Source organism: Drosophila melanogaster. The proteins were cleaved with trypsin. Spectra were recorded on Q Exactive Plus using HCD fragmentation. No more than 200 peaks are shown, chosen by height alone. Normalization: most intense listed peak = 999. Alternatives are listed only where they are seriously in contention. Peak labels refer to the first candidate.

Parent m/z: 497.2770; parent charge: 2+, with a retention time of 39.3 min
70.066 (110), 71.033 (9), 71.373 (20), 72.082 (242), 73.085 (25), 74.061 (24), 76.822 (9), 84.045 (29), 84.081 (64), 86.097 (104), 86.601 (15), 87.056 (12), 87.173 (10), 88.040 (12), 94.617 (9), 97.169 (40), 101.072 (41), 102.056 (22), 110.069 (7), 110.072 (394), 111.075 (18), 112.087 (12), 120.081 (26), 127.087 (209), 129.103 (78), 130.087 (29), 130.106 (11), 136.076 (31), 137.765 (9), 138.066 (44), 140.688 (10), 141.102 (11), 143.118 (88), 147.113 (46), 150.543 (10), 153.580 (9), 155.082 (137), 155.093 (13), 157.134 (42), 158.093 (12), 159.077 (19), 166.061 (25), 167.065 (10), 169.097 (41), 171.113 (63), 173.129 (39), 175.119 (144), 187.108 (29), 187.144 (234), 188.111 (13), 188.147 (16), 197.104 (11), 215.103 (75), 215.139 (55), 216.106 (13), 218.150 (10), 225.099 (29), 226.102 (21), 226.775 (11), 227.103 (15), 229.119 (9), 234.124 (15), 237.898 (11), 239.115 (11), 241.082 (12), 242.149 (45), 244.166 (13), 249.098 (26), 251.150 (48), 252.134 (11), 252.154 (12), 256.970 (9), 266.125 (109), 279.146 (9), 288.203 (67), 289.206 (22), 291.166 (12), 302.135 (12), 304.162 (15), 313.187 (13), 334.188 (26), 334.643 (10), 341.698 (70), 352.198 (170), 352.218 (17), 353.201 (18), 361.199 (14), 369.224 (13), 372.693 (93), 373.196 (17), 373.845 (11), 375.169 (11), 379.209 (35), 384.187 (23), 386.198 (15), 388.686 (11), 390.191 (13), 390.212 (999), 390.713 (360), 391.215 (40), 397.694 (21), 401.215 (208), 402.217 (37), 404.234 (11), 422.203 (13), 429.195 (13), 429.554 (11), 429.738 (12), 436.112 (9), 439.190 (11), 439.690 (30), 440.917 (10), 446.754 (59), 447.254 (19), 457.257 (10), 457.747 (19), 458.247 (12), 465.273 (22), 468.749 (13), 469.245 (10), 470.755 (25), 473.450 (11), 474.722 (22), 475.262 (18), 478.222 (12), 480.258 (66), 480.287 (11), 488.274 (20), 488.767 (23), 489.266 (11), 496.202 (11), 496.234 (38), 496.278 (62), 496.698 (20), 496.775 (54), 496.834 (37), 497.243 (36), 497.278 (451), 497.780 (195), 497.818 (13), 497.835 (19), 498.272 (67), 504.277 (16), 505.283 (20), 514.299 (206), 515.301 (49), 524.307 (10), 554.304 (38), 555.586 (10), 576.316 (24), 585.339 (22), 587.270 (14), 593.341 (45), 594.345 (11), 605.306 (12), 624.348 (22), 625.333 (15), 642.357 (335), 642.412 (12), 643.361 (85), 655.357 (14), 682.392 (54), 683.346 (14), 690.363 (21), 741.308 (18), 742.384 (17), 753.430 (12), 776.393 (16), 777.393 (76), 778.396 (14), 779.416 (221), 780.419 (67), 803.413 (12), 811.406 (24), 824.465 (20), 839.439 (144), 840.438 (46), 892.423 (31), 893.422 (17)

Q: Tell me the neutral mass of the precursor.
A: The expression (m/z − 1.00728) × 2 evaluates to 992.539 Da.

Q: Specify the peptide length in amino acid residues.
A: Its length is 8 residues.

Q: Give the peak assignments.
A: 175.119 y1, 304.162 y2, 401.215 y3, 514.299 y4, 642.357 y5, 779.416 y6, 390.212 y6++, 446.754 y7++, 215.139 b2, 352.198 b3, 480.258 b4, 593.341 b5, 158.093 y1-NH3, 384.187 y3-NH3, 624.348 y5-H2O, 625.333 y5-NH3, 334.188 b3-H2O, 576.316 b5-NH3, 74.061 a1, 187.144 a2, 488.274 precursor-H2O++, 488.767 precursor-NH3++, 497.278 precursor++, 227.103 internal PE, 242.149 internal QI, 251.150 internal LH, 266.125 internal HQ, 379.209 internal LHQ, 70.066 imm. P, 84.045 imm. E-H2O, 86.097 imm. L/I, 101.072 imm. Q, 102.056 imm. E, 110.072 imm. H, 112.087 imm. R-NH3, 111.075 imm. H 13C, 188.147 a2 13C, 252.154 internal LH 13C, 353.201 b3 13C, 390.713 y6++ 13C, 391.215 y6++ 13C2, 402.217 y3 13C, 447.254 y7++ 13C, 489.266 precursor-NH3++ 13C, 497.780 precursor++ 13C, 515.301 y4 13C, 594.345 b5 13C, 643.361 y5 13C, 780.419 y6 13C

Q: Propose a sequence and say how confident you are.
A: TLHQIPER
Posterior probability: 99%
Looks chimeric with: GPPSTPNAPR (2+, m/z 497.26): 155.082 b2, 252.134 b3, 554.304 y5, 655.357 y6, 742.384 y7, 839.439 y8